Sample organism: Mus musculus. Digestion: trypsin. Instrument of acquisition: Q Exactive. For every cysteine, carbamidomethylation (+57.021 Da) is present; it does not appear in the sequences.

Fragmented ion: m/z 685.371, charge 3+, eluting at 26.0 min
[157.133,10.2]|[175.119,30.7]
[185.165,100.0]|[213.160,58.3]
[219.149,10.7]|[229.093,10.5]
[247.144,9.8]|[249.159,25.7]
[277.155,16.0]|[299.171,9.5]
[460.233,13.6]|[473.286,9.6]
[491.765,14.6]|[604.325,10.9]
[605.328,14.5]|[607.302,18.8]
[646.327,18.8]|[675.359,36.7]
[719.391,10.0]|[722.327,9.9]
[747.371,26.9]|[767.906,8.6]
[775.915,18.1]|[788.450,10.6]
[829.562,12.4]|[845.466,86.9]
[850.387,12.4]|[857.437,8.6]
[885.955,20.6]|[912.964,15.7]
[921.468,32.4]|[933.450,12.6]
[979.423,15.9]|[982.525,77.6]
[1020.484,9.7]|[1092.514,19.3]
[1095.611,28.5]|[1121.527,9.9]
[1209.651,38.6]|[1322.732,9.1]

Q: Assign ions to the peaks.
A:
175.119,y1
473.286,y4
604.325,y5
675.359,y6
788.450,y7
982.525,y9
491.765,y9(2+)
1095.611,y10
1322.732,y12
775.915,y14(2+)
857.437,y15(2+)
885.955,y16(2+)
921.468,y17(2+)
213.160,b2
1209.651,b11
605.328,b11(2+)
912.964,y17-17(2+)
185.165,a2
229.093,int(NN)
299.171,int(NAI)

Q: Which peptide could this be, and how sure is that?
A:
- VLAGYNNLNLHGIAMNAIR (very strong)